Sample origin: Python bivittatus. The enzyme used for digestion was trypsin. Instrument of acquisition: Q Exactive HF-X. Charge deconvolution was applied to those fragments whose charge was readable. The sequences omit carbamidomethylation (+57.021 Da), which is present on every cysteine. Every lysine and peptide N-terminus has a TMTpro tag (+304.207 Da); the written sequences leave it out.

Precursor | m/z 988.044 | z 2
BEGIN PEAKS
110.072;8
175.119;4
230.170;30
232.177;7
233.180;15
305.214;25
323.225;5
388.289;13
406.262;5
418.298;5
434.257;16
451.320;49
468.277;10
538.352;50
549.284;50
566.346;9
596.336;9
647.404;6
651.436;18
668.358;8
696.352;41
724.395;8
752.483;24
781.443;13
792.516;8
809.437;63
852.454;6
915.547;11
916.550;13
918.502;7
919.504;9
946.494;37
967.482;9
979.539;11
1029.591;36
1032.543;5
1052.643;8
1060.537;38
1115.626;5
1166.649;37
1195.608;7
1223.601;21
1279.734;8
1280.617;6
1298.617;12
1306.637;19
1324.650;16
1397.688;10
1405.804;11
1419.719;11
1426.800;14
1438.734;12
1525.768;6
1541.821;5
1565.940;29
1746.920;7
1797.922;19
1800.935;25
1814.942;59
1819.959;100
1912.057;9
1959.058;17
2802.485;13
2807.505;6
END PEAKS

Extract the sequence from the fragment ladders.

Charge 2+ and m/z 988.044 put the neutral mass of the precursor at 1974.073 Da.

y series read C-terminus first; origin at water plus a proton (19.018):
y1 451.320: +432.302 = K(+304.21)
y2 538.352: +87.032 = S
y3 651.436: +113.084 = L/I
y4 752.483: +101.047 = T
y5 915.547: +163.064 = Y
y6 1029.591: +114.044 = N
y7 1166.649: +137.058 = H
y8 1279.734: +113.085 = L/I
y9 1426.800: +147.066 = F
y10 1541.821: +115.021 = D
From: last y ion; to: whole peptide (MH+); difference: 433.26 = E with the terminal +304.21

b series | from N-terminus | start H+ (1.007):
b1 434.257: +433.250 = E with the terminal +304.21
b2 549.284: +115.027 = D
b3 696.352: +147.068 = F
b4 809.437: +113.085 = L/I
b5 946.494: +137.057 = H
b6 1060.537: +114.043 = N
b7 1223.601: +163.064 = Y
b8 1324.650: +101.049 = T
What is left from the last b ion to MH+ less water: 632.42 = an unassigned stretch

The match is the peptide EDFLHNYTISK. Its calculated mass is 1974.071 Da. The masses do not tell L from I, so that choice is not read from the ladders.

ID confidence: 99%
Annotation:
y1: 451.320
y2: 538.352
y3: 651.436
y4: 752.483
y5: 915.547
y6: 1029.591
y7: 1166.649
y8: 1279.734
y9: 1426.800
y10: 1541.821
b1: 434.257
b2: 549.284
b3: 696.352
b4: 809.437
b5: 946.494
b6: 1060.537
b7: 1223.601
b8: 1324.650
b8-H2O: 1306.637
b9-H2O: 1419.719
a1: 406.262
a3: 668.358
a4: 781.443
a5: 918.502
a6: 1032.543
a7: 1195.608
prec-NH3²⁺: 979.539
imm(H): 110.072
intact tag: 305.214
y5 iso1: 916.550